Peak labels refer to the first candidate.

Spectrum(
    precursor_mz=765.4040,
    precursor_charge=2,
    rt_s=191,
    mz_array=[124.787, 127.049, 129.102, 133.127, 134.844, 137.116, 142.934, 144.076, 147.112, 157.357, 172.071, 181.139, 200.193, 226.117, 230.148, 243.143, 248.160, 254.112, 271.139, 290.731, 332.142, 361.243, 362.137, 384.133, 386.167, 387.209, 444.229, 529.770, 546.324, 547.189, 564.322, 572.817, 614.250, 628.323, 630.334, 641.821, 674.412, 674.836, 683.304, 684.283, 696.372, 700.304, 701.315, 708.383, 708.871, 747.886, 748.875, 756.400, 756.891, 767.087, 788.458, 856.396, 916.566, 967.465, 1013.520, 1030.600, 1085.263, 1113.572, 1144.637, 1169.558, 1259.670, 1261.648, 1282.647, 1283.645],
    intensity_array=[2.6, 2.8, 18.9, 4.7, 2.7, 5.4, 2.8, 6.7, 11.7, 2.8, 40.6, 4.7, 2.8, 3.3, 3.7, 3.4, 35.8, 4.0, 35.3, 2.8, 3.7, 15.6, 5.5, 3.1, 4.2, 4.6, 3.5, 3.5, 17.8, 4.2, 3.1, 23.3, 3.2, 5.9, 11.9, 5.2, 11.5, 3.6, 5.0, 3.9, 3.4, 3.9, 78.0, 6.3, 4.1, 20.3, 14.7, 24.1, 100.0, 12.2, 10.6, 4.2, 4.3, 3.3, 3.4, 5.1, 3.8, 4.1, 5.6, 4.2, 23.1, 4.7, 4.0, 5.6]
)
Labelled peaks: y(1) 147.11, y(2) 248.16, y(3) 361.24, y(5) 546.32, y(6) 674.41, y(7) 788.46, y(8) 916.57, y(9) 1030.60, y(10) 1144.64, y(10)++ 572.82, y(11) 1259.67, y(11)++ 630.33, y(13)++ 708.38, b(2) 172.07, b(3) 271.14, b(4) 386.17, b(6) 614.25, b(8) 856.40, b(11) 1169.56, b(12) 1282.65, b(12)++ 641.82, y(1)-H2O 129.10, y(2)-H2O 230.15, b(3)-NH3 254.11, b(9)-NH3 967.47, a(2) 144.08, a(3) 243.14, precursor-H2O++ 756.40, precursor-NH3++ 756.89, b(12) iso1 1283.65
Best match: NGVDNNKNKGQLTK (confident)
Elemental formula: C62H108N22O23
Source protein: Septin-7 (SEPTIN7, Q16181)
Position in protein: 320-333
Taxon: Homo sapiens

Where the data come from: Biological source: Homo sapiens. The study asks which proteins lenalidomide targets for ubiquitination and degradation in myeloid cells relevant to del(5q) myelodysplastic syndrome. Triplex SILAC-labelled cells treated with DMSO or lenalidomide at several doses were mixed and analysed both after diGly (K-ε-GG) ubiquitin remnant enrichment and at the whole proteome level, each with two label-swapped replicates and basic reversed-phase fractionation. Sample conditions: extract: whole proteome; method: triplex SILAC (light/medium/heavy), basic reversed-phase fractionation, Q Exactive; silac mix: light lenalidomide 1 uM, medium lenalidomide 10 uM, heavy DMSO; fraction: 08. The fragments were produced by HCD.